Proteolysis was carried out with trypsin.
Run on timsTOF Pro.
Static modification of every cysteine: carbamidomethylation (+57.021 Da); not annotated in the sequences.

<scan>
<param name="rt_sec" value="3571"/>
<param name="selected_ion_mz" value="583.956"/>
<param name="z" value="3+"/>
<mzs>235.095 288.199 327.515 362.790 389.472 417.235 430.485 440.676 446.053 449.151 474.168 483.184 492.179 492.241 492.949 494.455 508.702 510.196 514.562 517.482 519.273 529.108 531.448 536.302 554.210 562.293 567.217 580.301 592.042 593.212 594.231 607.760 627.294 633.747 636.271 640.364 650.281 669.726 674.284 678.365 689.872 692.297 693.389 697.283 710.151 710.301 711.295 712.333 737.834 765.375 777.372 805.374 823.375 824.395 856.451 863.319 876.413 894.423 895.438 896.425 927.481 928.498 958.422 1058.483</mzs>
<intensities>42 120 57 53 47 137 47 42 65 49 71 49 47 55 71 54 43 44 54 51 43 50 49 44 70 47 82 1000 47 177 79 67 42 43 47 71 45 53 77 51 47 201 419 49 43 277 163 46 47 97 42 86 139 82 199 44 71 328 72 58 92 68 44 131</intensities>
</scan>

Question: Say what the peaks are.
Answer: y2 = 288.199; y3 = 417.235; y4 = 580.301; y5 = 693.389; y6 = 856.451; y7 = 927.481; b4 = 510.196; b6 = 710.301; b7 = 823.375; b8 = 894.423; y4-H2O = 562.293; b4-H2O = 492.179; b6-H2O = 692.297; b7-H2O = 805.374; b8-H2O = 876.413; int LYEI = 519.273

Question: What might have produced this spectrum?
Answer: EDQHTVLAYLYEIR (99%)

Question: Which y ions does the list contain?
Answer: y2, y3, y4, y5, y6 and y7.